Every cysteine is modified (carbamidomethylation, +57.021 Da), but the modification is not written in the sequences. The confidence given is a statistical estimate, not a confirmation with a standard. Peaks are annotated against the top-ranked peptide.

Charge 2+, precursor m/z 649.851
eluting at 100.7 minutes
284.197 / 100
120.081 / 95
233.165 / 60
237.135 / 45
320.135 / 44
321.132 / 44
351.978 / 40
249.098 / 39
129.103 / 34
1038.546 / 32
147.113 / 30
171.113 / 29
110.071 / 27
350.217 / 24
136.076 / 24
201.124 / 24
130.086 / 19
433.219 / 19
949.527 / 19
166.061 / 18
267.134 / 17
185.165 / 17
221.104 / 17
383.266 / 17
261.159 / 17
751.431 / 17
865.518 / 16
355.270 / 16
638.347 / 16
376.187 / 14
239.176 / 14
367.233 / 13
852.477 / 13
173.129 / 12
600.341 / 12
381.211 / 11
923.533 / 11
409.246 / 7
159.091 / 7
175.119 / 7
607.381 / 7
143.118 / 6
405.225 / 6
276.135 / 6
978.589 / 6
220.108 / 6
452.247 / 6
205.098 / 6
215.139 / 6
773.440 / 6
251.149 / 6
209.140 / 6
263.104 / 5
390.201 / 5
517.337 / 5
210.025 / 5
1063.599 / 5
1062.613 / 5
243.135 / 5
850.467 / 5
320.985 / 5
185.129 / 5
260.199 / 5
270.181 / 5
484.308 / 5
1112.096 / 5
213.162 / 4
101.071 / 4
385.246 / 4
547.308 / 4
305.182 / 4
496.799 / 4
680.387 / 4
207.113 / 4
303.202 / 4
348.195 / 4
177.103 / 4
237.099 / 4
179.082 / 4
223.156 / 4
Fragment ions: 147.11 (y1 +K); 409.25 (y3 +YV); 638.35 (y5 +TQ); 751.43 (y6 +L); 852.48 (y7 +T); 923.53 (y8 +A); 1038.55 (y9 +D); 261.16 (b2 +LF); 376.19 (b3 +D); 129.10 (y1-H2O); 130.09 (y1-NH3); 233.17 (a2); 348.20 (a3); 101.07 (imm(Q)); 120.08 (imm(F)); 136.08 (imm(Y))
Likeliest peptide: LFDATLTQYVK
Chance of being right: 0.99
Mods: none
Chemical formula: C61H95N13O18
Intensity explained: 32%
Bonds covered: 7 of 10
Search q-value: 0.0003
Organism: Homo sapiens
Precursor neutral mass: 1297.687 Da
Stretches of unproven order: L1-F2, T7-Q8, Y9-V10

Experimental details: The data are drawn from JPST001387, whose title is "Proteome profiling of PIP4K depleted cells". Material from Homo sapiens was analysed. Sample conditions: strain: U2OS; material: cells. Protein cleavage by trypsin. MS instrument: Q Exactive.